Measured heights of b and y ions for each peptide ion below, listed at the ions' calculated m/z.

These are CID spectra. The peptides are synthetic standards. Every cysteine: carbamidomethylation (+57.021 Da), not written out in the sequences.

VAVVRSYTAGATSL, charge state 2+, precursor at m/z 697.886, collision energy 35
219.134 = 0.11 y2
270.181 = 0.05 b3
320.182 = 0.23 y3
369.250 = 0.03 b4
388.227 = 0.05 b7^2
391.219 = 0.03 y4
438.751 = 0.03 b8^2
448.240 = 0.19 y5
502.780 = 0.06 b10^2
519.277 = 0.26 y6
525.351 = 0.23 b5
538.298 = 0.39 b11^2
563.299 = 0.02 y11^2
588.822 = 0.82 b12^2
612.383 = 0.21 b6
620.325 = 0.35 y7
632.338 = 0.45 b13^2
648.351 = 0.05 y13^2
775.446 = 0.55 b7
783.388 = 0.06 y8
870.420 = 0.16 y9
876.494 = 0.56 b8
947.531 = 0.82 b9
1004.552 = 0.21 b10
1026.521 = 0.13 y10
1075.589 = 1.00 b11
1125.590 = 0.11 y11
1176.637 = 0.42 b12
1224.658 = 0.02 y12

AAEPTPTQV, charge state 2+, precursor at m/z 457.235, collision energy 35
143.081 = 0.08 b2
246.145 = 0.44 y2
272.124 = 0.24 b3
369.177 = 0.04 b4
444.245 = 0.92 y4
470.225 = 0.64 b5
642.346 = 0.52 y6
668.325 = 1.00 b7
796.384 = 0.68 b8

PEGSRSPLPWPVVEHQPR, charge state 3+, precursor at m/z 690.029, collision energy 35
227.103 = 0.02 b2
269.148 = 0.04 y4^2
272.172 = 0.07 y2
284.124 = 0.14 b3
333.670 = 0.02 y5^2
356.175 = 0.02 b7^2
383.204 = 0.10 y6^2
400.230 = 0.08 y3
412.717 = 0.06 b8^2
432.738 = 0.03 y7^2
461.243 = 0.39 b9^2
481.264 = 1.00 y8^2
527.257 = 0.03 b5
537.289 = 0.25 y4
554.283 = 0.42 b10^2
574.304 = 0.02 y9^2
602.809 = 0.37 b11^2
614.289 = 0.15 b6
622.830 = 0.28 y10^2
652.343 = 0.20 b12^2
666.332 = 0.26 y5
679.372 = 0.09 y11^2
701.878 = 0.05 b13^2
711.342 = 0.02 b7
727.899 = 0.03 y12^2
765.400 = 0.42 y6
766.399 = 0.24 b14^2
771.415 = 0.04 y13^2
824.426 = 0.61 b8
834.928 = 0.13 b15^2
849.465 = 0.02 y14^2
864.469 = 0.20 y7
892.981 = 0.02 y15^2
898.958 = 0.23 b16^2
921.479 = 0.26 b9
947.484 = 0.03 b17^2
961.521 = 0.90 y8
986.013 = 0.05 y17^2
1107.558 = 0.48 b10
1147.601 = 0.06 y9
1204.611 = 0.02 b11
1244.653 = 0.02 y10
1303.679 = 0.01 b12

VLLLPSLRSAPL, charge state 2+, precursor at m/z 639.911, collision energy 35
213.160 = 0.08 b2
229.155 = 0.14 y2
326.244 = 0.26 b3
420.751 = 0.09 y8^2
439.328 = 0.25 b4
477.293 = 0.05 y9^2
490.319 = 0.01 b9^2
525.837 = 0.02 b10^2
533.835 = 0.06 y10^2
536.381 = 0.02 b5
543.325 = 0.03 y5
574.364 = 0.16 b11^2
590.377 = 0.02 y11^2
623.413 = 0.06 b6
736.497 = 0.02 b7
743.441 = 0.02 y7
840.494 = 1.00 y8
892.598 = 0.02 b8
953.578 = 0.10 y9
979.630 = 0.02 b9
1050.667 = 0.40 b10
1066.662 = 0.08 y10

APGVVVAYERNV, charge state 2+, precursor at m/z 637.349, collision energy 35
226.119 = 0.10 b3
232.129 = 0.01 y2
325.187 = 0.34 b4
388.230 = 0.12 y3
424.255 = 0.37 b5
425.725 = 0.08 y7^2
475.259 = 0.02 y8^2
517.273 = 0.21 y4
521.788 = 0.16 b10^2
523.324 = 0.37 b6
524.793 = 0.07 y9^2
553.304 = 0.01 y10^2
578.809 = 0.57 b11^2
594.361 = 0.26 b7
601.830 = 0.39 y11^2
680.336 = 0.58 y5
751.373 = 0.88 y6
757.424 = 0.11 b8
850.442 = 0.99 y7
886.467 = 0.08 b9
949.510 = 1.00 y8
1042.568 = 0.12 b10
1048.579 = 0.04 y9
1105.600 = 0.10 y10
1156.611 = 0.01 b11

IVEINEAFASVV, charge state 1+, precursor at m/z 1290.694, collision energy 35
698.372 = 0.02 b6
769.409 = 0.06 b7
916.477 = 0.14 b8
987.515 = 0.44 b9
1074.547 = 0.32 b10
1173.615 = 1.00 b11